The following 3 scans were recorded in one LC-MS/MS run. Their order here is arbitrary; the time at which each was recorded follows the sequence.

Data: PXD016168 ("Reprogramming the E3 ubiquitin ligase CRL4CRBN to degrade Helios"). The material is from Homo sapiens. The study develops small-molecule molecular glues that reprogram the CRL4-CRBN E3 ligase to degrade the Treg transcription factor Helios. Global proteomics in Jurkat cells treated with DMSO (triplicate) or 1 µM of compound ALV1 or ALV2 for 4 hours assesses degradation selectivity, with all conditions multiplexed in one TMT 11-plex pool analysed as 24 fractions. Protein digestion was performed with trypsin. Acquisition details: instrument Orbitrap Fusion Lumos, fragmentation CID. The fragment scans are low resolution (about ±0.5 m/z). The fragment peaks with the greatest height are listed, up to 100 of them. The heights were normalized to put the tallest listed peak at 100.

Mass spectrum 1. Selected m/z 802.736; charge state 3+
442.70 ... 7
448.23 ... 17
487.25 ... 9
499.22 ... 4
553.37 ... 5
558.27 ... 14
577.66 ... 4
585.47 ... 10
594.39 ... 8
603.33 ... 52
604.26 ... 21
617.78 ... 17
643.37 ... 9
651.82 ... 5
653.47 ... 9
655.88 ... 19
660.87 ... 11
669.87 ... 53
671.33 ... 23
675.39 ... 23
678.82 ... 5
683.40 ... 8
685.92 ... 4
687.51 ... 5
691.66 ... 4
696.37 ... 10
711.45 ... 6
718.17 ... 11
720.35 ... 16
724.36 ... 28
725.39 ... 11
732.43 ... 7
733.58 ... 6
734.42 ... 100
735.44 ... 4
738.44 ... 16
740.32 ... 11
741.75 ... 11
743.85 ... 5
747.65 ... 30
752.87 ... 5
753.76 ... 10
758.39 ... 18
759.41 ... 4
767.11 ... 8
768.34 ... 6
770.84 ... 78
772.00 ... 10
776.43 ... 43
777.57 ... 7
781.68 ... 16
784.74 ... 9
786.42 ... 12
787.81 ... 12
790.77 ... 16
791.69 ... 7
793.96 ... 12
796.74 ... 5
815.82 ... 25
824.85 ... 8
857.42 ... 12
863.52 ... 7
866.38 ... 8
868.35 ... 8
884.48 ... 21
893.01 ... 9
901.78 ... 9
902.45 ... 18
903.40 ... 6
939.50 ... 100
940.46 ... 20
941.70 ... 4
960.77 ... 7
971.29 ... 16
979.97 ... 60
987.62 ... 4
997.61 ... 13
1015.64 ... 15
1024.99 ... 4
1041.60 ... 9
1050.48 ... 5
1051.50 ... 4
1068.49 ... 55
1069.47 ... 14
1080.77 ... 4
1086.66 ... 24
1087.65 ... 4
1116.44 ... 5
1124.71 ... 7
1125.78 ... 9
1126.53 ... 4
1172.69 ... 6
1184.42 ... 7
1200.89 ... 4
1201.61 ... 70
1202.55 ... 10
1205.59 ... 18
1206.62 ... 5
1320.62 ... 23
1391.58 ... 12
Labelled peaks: {"y4": 448.23, "b2": 487.25, "b3": 558.27, "y10^2": 603.33, "a4": 643.37, "y11-H2O^2": 651.82, "y11^2 or b11-H2O^2": 660.87, "b11^2": 669.87, "b4": 671.33, "y6": 675.39, "y12^2": 696.37, "b12^2": 734.42, "b19^3": 747.65, "y13^2": 752.87, "b5 or y7-H2O": 758.39, "y7": 776.43, "y7 iso1": 777.57, "b13^2 or y15-H2O^2": 815.82, "y15^2": 824.85, "b14-H2O^2": 857.42, "b14^2": 866.38, "y16^2": 868.35, "b7-H2O": 884.48, "b15-H2O^2": 893.01, "b7": 902.45, "b7 iso1": 903.40, "y8": 939.50, "y8 iso1": 940.46, "b16^2": 979.97, "a8": 987.62, "b8-H2O": 997.61, "b8": 1015.64, "y19^2": 1024.99, "y9-H2O": 1050.48, "y9": 1068.49, "y9 iso1": 1069.47, "b9": 1086.66, "b9 iso1": 1087.65, "b10": 1201.61, "b10 iso1": 1202.55, "y10": 1205.59, "y10 iso1": 1206.62, "y11": 1320.62, "y12": 1391.58}
Likeliest peptide: [TMT6plex]-QEALSGSLADHEYTARPNAF - secure
Eluted at 87.8 min

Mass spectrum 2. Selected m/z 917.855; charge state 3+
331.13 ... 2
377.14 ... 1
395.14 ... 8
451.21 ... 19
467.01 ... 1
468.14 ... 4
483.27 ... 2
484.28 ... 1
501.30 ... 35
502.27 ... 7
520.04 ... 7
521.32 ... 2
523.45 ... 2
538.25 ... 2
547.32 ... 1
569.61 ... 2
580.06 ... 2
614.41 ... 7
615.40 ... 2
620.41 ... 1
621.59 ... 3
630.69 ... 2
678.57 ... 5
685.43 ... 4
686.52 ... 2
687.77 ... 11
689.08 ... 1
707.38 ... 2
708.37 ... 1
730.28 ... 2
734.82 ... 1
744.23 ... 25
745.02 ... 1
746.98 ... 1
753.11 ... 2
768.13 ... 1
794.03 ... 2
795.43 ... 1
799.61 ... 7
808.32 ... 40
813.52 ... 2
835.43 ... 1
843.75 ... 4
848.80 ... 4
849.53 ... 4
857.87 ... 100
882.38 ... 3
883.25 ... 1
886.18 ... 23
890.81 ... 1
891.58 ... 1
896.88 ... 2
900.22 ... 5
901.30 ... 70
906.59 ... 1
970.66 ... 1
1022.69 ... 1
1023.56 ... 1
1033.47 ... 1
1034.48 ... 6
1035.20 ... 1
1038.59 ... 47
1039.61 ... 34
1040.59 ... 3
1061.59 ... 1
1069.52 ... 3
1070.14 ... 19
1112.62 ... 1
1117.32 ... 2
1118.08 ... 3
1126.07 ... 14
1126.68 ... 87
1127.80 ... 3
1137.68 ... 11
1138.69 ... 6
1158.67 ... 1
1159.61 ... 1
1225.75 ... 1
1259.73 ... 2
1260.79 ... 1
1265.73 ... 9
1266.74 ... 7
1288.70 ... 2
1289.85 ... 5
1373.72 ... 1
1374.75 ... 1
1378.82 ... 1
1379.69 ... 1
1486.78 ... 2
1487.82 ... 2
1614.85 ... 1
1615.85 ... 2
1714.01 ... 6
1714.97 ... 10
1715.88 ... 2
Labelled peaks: {"y4": 501.30, "y4 iso1": 502.27, "y9^2": 520.04, "b9^2": 580.06, "y5": 614.41, "y5 iso1": 615.40, "b11-H2O^2": 678.57, "y6": 685.43, "y6 iso1": 686.52, "b11^2": 687.77, "b5": 707.38, "b5 iso1": 708.37, "b12^2": 744.23, "b13^2": 808.32, "y7": 813.52, "b14^2": 857.87, "y9": 1038.59, "y9 iso1": 1039.61, "b18^2": 1069.52, "b19^2": 1126.07, "y10": 1137.68, "y10 iso1": 1138.69, "y11": 1265.73, "y11 iso1": 1266.74, "y12": 1378.82, "b14": 1714.01}
Likeliest peptide: [TMT6plex]-PGHVSPLQLTNIQVPQQALPTQR - secure
Eluted at 148.1 min

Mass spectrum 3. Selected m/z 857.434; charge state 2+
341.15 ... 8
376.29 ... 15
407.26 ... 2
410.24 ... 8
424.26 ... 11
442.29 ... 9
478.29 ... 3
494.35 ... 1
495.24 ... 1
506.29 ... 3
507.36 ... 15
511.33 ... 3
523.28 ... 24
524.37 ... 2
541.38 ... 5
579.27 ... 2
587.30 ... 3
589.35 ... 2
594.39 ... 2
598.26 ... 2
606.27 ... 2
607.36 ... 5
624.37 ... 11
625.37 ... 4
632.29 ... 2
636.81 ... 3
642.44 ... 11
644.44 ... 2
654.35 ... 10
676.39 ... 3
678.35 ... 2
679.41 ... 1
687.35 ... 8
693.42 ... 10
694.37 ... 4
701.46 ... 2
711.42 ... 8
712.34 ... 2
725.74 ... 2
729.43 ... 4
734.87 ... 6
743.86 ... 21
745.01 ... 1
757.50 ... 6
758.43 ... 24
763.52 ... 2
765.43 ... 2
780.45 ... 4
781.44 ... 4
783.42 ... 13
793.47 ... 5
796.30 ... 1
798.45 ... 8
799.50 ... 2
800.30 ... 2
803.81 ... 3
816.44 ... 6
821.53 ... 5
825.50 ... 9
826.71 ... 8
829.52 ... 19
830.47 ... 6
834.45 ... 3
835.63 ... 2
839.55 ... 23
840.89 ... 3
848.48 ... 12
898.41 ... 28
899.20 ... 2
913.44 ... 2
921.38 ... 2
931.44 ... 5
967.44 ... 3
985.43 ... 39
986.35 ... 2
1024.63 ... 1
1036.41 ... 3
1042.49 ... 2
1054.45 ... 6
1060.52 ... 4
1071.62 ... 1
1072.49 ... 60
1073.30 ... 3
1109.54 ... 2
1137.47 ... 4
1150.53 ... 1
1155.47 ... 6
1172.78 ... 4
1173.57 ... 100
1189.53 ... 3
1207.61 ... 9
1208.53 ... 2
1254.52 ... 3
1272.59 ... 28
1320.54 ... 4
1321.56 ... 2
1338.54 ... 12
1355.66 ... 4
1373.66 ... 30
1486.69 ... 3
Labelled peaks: {"b3": 341.15, "y1": 376.29, "b4-H2O": 424.26, "b4": 442.29, "y2": 507.36, "b5-H2O": 523.28, "b5": 541.38, "y8^2": 587.30, "b6-H2O": 624.37, "y9^2": 636.81, "b6": 642.44, "y3": 654.35, "y10^2": 687.35, "b7-H2O": 711.42, "b7": 729.43, "y11^2": 743.86, "y4": 783.42, "b8-H2O": 798.45, "b8": 816.44, "precursor-H2O^2": 848.48, "y5": 898.41, "b9-H2O": 913.44, "b9": 931.44, "y6-H2O": 967.44, "y6": 985.43, "y6 iso1": 986.35, "b10-H2O": 1042.49, "y7-H2O": 1054.45, "b10": 1060.52, "y7": 1072.49, "y7 iso1": 1073.30, "y8-H2O": 1155.47, "y8": 1173.57, "b11-H2O": 1189.53, "b11": 1207.61, "b11 iso1": 1208.53, "y9-H2O": 1254.52, "y9": 1272.59, "b12-H2O": 1320.54, "b12": 1338.54, "y10-H2O": 1355.66, "y10": 1373.66, "y11": 1486.69}
Likeliest peptide: NLLTVTSSDEM[Oxidation]MK[TMT6plex] - secure
Eluted at 78.1 min